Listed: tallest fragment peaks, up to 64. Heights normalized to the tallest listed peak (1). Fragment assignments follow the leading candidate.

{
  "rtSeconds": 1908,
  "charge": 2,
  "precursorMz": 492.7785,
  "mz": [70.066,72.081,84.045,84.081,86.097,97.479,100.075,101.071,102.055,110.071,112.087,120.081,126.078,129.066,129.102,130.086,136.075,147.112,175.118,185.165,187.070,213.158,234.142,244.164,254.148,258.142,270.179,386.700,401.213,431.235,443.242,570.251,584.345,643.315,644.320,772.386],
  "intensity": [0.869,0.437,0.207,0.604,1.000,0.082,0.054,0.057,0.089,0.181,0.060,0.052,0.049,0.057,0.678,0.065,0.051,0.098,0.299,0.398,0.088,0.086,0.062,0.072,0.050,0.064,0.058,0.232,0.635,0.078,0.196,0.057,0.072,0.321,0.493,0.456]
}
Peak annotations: imm(P) at 70.066, imm(V) at 72.081, imm(E-H2O) at 84.045, imm(K-NH3) at 84.081, imm(L/I) at 86.097, internal GA-CO at 101.071, imm(E) at 102.055, imm(R-NH3) at 112.087, internal GA at 129.066, y1+ at 175.118, a2+ at 185.165, b2+ at 213.158, b3+ at 270.179, y7++ at 386.700, y3+ at 401.213, y8++ at 443.242, b6+ at 584.345, y7+ at 772.386
Putative IDs:
#1 VLGAKDPER (confidence 98%)
Mods: none
Monoisotopic mass: 983.5400 Da
Mass error: +2.5 ppm
Intensity explained: 69%
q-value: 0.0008
Source protein: tRNA (guanine(10)-N(2))-methyltransferase (TRM11, Q12463)
Taxon: Saccharomyces cerevisiae

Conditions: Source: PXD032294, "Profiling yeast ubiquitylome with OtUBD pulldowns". Species sampled: Saccharomyces cerevisiae. The sample: material: whole cell lysate, affinity pulldown eluate; medium: YPD; time: mid-exponential phase. Protein cleavage by trypsin. MS used: Q Exactive.